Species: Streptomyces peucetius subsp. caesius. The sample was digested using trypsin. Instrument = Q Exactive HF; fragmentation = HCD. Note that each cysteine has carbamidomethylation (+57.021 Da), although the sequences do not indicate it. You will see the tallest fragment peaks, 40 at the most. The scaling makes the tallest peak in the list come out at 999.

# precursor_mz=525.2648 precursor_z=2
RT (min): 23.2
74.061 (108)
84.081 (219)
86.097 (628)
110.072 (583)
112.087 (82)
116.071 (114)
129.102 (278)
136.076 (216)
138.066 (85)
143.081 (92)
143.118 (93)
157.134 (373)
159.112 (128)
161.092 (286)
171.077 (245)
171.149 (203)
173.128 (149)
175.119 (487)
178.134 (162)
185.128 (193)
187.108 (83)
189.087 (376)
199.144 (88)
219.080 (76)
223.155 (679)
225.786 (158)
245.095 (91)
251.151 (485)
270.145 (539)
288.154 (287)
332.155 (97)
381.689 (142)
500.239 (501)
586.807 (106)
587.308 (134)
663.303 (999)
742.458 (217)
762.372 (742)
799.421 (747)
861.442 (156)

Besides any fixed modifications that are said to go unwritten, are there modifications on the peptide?
No, none to report.

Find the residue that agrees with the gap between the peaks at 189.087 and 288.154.
The two peaks differ by 99.067; this matches valine (V), residue mass 99.068.

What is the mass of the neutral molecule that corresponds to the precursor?
M = (m/z − 1.00728) × 2 = 1048.515 Da.

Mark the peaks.
175.119 y1+ +R, 500.239 y4+ +GHM, 663.303 y5+ +Y, 332.155 y5++, 762.372 y6+ +V, 381.689 y6++, 861.442 y7+ +V, 189.087 b2+ +TS, 288.154 b3+ +V, 171.077 b2-H2O+, 270.145 b3-H2O+, 74.061 a1+, 161.092 a2+, 159.112 internal SV-CO, 171.149 internal VV-CO, 187.108 internal SV, 199.144 internal VV, 110.072 imm. H, 112.087 imm. R-NH3, 136.076 imm. Y

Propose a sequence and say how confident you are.
TSVVYGHMR (0.99)

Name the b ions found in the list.
b2 and b3.

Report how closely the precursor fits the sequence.
Calculated m/z: 525.2635; error: +2.5 ppm.

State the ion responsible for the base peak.
m/z 663.303 is due to y5+, that is, the last 5 residues (YGHMR), charge 1+.